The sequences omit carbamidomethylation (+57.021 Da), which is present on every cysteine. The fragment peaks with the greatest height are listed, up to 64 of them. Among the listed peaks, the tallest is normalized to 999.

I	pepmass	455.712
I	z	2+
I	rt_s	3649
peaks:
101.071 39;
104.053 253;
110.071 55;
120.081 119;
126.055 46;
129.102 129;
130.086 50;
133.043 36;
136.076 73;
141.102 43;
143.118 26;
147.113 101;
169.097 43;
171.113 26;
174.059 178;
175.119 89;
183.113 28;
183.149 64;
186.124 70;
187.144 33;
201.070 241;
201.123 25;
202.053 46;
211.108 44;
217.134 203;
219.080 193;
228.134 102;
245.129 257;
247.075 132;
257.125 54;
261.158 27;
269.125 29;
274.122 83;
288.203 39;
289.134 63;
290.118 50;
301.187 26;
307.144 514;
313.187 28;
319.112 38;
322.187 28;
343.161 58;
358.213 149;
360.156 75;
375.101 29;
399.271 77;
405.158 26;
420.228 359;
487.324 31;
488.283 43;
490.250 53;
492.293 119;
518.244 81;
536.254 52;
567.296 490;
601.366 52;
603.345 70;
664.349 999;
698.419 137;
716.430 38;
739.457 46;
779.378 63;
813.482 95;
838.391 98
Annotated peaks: 664.349 y5, 307.144 y2, 567.296 y4, 420.228 y3, 245.129 int(PF), 104.053 imm(M), 217.134 int(PF-CO), 219.080 a2, 358.213 int(PFL), 247.075 b2, 129.102 y1-H2O, 120.081 imm(F), 147.113 y1, 274.122 int(LC), 518.244 int(PFLC), 360.156 int(DPF), 289.134 y2-H2O, 779.378 y6, 290.118 y2-NH3, 130.086 y1-NH3, 133.043 imm(C(cam)), 261.158 int(FL)
Plausible peptides:
1. MDPFLCK (99%)
Bonds covered: 6 of 6 | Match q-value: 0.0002 | Protein match: Uncharacterized protein (g.10609, A0A1B6EM63) | Order not fixed by the main ion series: none

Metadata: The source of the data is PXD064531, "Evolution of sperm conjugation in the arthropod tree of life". Sample conditions: organism: Cuerna striata; material: spermatostyles (pooled from several males); extract: SDS-PAGE gel slice, in-gel tryptic digest; fraction: gel slice 3. Digested with trypsin. Analysis was carried out on Orbitrap Fusion Lumos.